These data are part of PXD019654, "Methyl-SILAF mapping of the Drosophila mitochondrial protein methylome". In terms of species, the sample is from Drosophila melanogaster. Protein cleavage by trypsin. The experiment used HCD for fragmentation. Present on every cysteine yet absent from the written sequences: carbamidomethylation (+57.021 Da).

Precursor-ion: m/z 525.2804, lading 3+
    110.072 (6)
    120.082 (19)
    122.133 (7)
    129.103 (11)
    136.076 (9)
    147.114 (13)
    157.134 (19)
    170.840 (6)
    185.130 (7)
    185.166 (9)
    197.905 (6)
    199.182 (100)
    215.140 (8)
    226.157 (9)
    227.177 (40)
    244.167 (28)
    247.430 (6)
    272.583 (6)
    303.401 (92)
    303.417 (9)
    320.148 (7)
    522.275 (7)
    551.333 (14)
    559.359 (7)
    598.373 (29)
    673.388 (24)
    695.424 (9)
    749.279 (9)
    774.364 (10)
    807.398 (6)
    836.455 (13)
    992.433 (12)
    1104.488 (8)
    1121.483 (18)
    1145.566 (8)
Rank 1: IILLESMDHFMPK - very strong
PTMs: none | Precursor error: +9.5 ppm | Bond coverage: 7 of 12 | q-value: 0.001 | Source protein: Dimethyladenosine transferase 2, mitochondrial (mtTFB2, Q9VH38) | Taxon: Drosophila melanogaster | Precursor neutral mass: 1572.819 Da
Peak assignments:
147.114  y1
244.167  y2
522.275  y4
774.364  y6
992.433  y8
1121.483  y9
227.177  b2
129.103  y1-H2O
226.157  y2-H2O
199.182  a2
110.072  immonium H
120.082  immonium F